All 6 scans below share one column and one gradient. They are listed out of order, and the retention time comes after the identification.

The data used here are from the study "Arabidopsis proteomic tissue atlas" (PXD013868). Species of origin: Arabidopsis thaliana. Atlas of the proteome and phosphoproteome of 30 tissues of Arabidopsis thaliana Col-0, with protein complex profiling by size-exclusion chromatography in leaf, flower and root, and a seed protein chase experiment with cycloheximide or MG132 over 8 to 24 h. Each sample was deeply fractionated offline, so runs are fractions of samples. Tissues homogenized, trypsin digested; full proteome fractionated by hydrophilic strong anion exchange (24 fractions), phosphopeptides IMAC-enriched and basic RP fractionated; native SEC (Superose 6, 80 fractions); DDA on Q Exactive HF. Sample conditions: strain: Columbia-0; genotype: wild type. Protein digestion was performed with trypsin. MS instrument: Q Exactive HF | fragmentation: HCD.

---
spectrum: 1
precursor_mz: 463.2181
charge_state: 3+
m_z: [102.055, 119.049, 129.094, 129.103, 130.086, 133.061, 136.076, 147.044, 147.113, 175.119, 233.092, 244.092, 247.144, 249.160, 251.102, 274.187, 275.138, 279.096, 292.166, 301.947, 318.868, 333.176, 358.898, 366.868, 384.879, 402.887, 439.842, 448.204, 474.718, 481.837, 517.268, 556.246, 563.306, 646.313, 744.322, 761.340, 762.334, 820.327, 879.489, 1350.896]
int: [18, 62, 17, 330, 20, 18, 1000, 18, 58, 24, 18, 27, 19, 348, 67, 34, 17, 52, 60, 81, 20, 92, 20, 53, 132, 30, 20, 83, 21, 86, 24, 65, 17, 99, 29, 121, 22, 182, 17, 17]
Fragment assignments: {"102.06": "immonium E", "129.10": "y_1-H2O", "130.09": "y_1-NH3", "136.08": "immonium Y", "147.11": "y_1", "244.09": "internal NE", "249.16": "a_2", "292.17": "internal YK", "333.18": "y_3", "448.20": "y_4", "474.72": "y_8^2+", "556.25": "y_9^2+", "820.33": "y_7"}
Plausible peptides:
1) YIYKNEEN[+0.9840]GEK: near certain
Retention time: 27.2 min

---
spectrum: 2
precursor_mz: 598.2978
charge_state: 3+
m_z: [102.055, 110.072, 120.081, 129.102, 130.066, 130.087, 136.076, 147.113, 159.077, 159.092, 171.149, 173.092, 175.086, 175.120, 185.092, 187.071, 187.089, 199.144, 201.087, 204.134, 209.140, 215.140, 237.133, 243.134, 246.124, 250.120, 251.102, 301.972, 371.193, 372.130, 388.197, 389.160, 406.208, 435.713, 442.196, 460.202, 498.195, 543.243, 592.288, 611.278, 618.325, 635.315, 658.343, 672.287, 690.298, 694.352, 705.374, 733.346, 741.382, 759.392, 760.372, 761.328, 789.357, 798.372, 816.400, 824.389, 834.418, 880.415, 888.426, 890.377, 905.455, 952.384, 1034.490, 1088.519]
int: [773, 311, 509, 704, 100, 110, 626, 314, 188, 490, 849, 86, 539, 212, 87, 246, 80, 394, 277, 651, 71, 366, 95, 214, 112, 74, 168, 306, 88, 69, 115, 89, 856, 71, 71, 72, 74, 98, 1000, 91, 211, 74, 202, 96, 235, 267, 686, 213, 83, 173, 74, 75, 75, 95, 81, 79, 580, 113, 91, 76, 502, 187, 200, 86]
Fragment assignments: {"102.06": "immonium E", "129.10": "y_1-H2O", "130.09": "y_1-NH3", "147.11": "y_1", "159.09": "immonium W", "171.15": "a_2", "173.09": "internal EA-CO", "199.14": "b_2", "201.09": "internal EA", "204.13": "y_2", "215.14": "internal EL-CO", "243.13": "internal EL", "371.19": "b_7-H2O^2+", "388.20": "y_3-H2O", "389.16": "internal WW[+15.9949]", "406.21": "y_3", "435.71": "b_8-H2O^2+", "460.20": "internal KDDT", "592.29": "y_4", "658.34": "b_6", "694.35": "b_12^2+", "705.37": "y_5", "741.38": "b_7-H2O", "759.39": "b_7", "789.36": "y_13-NH3^2+", "816.40": "y_6-H2O", "834.42": "y_6", "888.43": "b_8", "905.46": "y_7", "1034.49": "y_8", "1088.52": "b_10"}
Plausible peptides:
1) VVKDDTTEAELWW[+15.9949]GK: very likely
Retention time: 75.7 min

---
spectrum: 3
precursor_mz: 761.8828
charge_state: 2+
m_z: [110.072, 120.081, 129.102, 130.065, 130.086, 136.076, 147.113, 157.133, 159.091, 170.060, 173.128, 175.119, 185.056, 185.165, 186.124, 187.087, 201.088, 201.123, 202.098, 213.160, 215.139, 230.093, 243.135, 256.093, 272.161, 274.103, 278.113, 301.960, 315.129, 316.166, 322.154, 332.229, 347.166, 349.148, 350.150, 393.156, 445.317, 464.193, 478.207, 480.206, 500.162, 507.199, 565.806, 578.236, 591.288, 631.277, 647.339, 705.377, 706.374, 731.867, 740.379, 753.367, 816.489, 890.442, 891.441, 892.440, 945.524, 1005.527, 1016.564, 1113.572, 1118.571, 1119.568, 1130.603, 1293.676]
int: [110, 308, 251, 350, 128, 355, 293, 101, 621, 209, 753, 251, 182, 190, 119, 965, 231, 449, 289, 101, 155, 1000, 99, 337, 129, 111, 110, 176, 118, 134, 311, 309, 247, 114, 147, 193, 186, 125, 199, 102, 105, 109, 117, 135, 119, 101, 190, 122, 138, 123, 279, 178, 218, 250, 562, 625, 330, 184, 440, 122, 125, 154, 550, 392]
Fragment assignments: {"129.10": "y_1-H2O", "130.09": "y_1-NH3", "136.08": "immonium Y", "147.11": "y_1", "159.09": "immonium W", "202.10": "a_1", "230.09": "b_1", "315.13": "internal NAE", "332.23": "y_3", "349.15": "internal YNA", "393.16": "b_2", "445.32": "y_4", "507.20": "b_3", "565.81": "y_10^2+", "578.24": "b_4", "647.34": "y_11^2+", "753.37": "prec-NH3^2+", "816.49": "y_7", "945.52": "y_8", "1016.56": "y_9", "1113.57": "y_10-NH3", "1130.60": "y_10", "1293.68": "y_11"}
Plausible peptides:
1) [+43.0058]-WYNAEEEILGKK: very likely
Retention time: 99.5 min

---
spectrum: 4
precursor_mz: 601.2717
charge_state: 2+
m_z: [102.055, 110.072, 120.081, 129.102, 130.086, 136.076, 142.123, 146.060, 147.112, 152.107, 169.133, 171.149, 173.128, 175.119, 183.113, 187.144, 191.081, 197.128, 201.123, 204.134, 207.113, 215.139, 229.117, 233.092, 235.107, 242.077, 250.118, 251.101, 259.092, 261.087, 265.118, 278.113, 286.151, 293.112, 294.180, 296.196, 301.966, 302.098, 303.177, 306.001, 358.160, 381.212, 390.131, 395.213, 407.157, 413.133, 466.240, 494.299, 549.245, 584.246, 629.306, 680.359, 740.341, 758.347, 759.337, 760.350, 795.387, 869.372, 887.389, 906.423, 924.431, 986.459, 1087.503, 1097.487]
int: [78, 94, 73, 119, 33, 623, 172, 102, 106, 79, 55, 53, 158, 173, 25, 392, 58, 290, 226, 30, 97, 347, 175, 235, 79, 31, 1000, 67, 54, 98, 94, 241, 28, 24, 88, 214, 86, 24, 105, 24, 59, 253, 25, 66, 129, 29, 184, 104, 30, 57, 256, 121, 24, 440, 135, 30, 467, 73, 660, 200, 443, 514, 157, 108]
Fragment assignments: {"102.06": "immonium E", "120.08": "immonium F", "129.10": "y_1-H2O", "130.09": "y_1-NH3", "136.08": "immonium Y", "147.11": "y_1", "250.12": "a_2", "261.09": "b_2-NH3", "278.11": "b_2", "294.18": "y_2", "302.10": "internal EN[+0.9840]G", "381.21": "y_3", "390.13": "b_3-NH3", "407.16": "b_3", "494.30": "y_4", "680.36": "y_6", "795.39": "y_7", "906.42": "y_8-H2O", "924.43": "y_8", "1087.50": "y_9"}
Plausible peptides:
1) NYEN[+0.9840]GEISFK: near certain
Retention time: 58.4 min

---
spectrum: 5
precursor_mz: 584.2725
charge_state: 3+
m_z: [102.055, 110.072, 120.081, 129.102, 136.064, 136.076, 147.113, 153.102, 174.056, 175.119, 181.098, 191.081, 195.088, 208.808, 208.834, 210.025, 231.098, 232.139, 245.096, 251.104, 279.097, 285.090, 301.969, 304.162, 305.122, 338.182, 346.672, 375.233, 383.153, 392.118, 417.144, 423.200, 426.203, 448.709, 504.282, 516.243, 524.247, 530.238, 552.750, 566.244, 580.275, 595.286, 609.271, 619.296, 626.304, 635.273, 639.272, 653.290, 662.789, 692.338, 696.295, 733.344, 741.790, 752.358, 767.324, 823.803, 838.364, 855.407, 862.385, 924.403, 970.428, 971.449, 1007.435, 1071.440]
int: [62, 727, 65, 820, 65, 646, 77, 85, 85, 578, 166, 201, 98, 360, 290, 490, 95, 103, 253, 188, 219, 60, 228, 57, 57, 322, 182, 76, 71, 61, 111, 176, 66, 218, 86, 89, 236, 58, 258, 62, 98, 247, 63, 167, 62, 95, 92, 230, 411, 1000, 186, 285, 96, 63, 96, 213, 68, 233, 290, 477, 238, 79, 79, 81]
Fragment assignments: {"102.06": "immonium E", "110.07": "immonium H", "136.08": "immonium Y", "175.12": "y_1", "195.09": "b_2", "304.16": "y_2", "346.67": "y_5^2+", "423.20": "b_4", "448.71": "b_8^2+", "524.25": "b_5", "530.24": "b_9^2+", "595.29": "y_4", "653.29": "b_6", "692.34": "y_5", "855.41": "y_6", "970.43": "y_7"}
Plausible peptides:
1) HGIDTEKDYPYQER: near certain
Retention time: 37.8 min

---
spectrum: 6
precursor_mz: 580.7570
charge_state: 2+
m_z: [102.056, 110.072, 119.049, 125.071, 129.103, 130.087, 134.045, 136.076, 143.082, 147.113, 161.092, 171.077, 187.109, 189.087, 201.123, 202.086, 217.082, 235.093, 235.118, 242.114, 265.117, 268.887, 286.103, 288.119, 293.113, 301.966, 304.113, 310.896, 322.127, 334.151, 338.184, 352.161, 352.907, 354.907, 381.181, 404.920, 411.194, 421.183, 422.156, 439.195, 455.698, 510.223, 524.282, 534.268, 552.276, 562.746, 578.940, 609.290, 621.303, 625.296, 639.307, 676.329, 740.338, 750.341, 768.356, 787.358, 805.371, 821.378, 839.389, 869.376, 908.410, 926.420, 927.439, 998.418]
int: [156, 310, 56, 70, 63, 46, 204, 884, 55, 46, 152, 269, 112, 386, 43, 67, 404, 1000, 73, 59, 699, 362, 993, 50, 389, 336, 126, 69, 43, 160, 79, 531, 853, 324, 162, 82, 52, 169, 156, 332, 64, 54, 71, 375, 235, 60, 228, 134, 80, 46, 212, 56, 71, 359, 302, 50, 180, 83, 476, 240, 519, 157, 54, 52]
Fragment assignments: {"102.06": "immonium E", "110.07": "immonium H", "134.05": "y_1", "161.09": "internal ST-CO", "171.08": "internal ST-H2O", "187.11": "a_2", "189.09": "internal ST", "201.12": "internal SI", "217.08": "y_2-H2O", "235.09": "y_2", "288.12": "internal SEA", "304.11": "y_3-H2O", "322.13": "y_3", "334.15": "b_3-H2O", "338.18": "internal HSI", "352.16": "b_3", "411.19": "b_8-H2O^2+", "421.18": "b_4-H2O", "439.20": "b_4", "524.28": "a_5", "534.27": "b_5-H2O", "552.28": "b_5", "621.30": "b_6-H2O", "639.31": "b_6", "750.34": "b_7-H2O", "768.36": "b_7", "821.38": "b_8-H2O", "839.39": "b_8", "908.41": "b_9-H2O", "926.42": "b_9"}
Plausible peptides:
1) DVHSISEASTD: near certain
Retention time: 34.9 min